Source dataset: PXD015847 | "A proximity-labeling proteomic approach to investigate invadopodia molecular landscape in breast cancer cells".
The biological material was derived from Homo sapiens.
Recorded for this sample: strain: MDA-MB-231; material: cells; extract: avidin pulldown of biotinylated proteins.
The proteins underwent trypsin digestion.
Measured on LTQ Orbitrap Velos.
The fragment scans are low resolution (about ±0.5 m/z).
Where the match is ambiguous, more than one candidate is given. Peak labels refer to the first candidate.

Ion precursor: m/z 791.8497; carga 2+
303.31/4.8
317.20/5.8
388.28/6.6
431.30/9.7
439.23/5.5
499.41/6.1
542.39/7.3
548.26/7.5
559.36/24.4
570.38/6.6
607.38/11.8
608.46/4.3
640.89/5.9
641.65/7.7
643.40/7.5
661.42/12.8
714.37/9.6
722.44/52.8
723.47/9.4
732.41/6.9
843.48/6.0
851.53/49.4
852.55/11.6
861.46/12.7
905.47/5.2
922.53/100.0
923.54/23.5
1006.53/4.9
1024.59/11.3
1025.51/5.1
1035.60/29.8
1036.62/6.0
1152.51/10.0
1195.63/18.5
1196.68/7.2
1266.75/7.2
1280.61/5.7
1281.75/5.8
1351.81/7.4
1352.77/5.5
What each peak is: 303.31 = y3 +AGR; 431.30 = y4 +Q; 559.36 = y5 +Q; 722.44 = y6 +Y; 851.53 = y7 +E; 922.53 = y8 +A; 1035.60 = y9 +I; 1195.63 = y10 +C(+57.02); 1266.75 = y11 +A; 317.20 = b3 +(+57.02)-SGD; 388.28 = b4 +A; 548.26 = b5 +C(+57.02); 661.42 = b6 +I; 732.41 = b7 +A; 861.46 = b8 +E; 1024.59 = b9 +Y; 1152.51 = b10 +Q; 1280.61 = b11 +Q; 1351.81 = b12 +A; 542.39 = y5-NH3; 905.47 = y8-NH3; 643.40 = b6-H2O; 714.37 = b7-H2O; 843.48 = b8-H2O; 1006.53 = b9-H2O; 723.47 = y6 M+1; 852.55 = y7 M+1; 923.54 = y8 M+1; 1025.51 = b9 M+1; 1036.62 = y9 M+1; 1196.68 = y10 M+1; 1352.77 = b12 M+1
Top candidate: (+57.02)-SGDAC(+57.02)IAEYQQAGR
Estimated confidence: toss-up, 45%
Alternative assignments: SGD(+57.02)AC(+57.02)IAEYQQAGR [long shot, 25%]; none of these [long shot, 30%]
Same sequence; the site is what is uncertain.
Observed mass: 1581.685 Da